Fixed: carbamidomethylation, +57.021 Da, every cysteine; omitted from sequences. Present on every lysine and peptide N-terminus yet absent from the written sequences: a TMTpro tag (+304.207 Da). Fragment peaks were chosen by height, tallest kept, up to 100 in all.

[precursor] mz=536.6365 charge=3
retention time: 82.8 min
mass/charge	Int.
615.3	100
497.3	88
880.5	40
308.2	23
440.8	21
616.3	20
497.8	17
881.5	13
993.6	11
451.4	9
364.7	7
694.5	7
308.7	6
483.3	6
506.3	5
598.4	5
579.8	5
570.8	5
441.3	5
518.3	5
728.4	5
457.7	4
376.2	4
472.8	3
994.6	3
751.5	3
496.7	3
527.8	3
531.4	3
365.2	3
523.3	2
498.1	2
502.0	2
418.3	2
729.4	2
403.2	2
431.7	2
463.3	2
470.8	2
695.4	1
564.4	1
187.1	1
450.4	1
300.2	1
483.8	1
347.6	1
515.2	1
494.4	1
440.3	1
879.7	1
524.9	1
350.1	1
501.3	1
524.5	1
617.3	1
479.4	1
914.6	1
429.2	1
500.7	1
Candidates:
1. LLYGEIPDVER (99%)
Calculated monoisotopic mass: 1606.8891 Da
Mass error: -0.9 ppm
Matched intensity: 77%
Bond coverage: 6 of 10
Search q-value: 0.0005
Taxon: Streptomyces formicae
Fragment assignments:
308.2 → y5²⁺
364.7 → y6²⁺
440.8 → b5²⁺
457.7 → y8²⁺
497.3 → b6²⁺
518.3 → y4
531.4 → b2
598.4 → y5-NH3
615.3 → y5
616.3 → y5 M+1
694.5 → b3
695.4 → b3 M+1
728.4 → y6
729.4 → y6 M+1
751.5 → b4
880.5 → b5
881.5 → b5 M+1
993.6 → b6
994.6 → b6 M+1

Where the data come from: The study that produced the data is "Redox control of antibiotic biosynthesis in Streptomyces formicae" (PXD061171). Source organism: Streptomyces formicae. Experimental condition: material: whole-cell biomass; medium: SFM agar; time: 5 days growth. The digestion used trypsin. Acquisition details: instrument Orbitrap Eclipse, fragmentation CID. Low-resolution MS/MS; allow 0.5 m/z on fragment masses.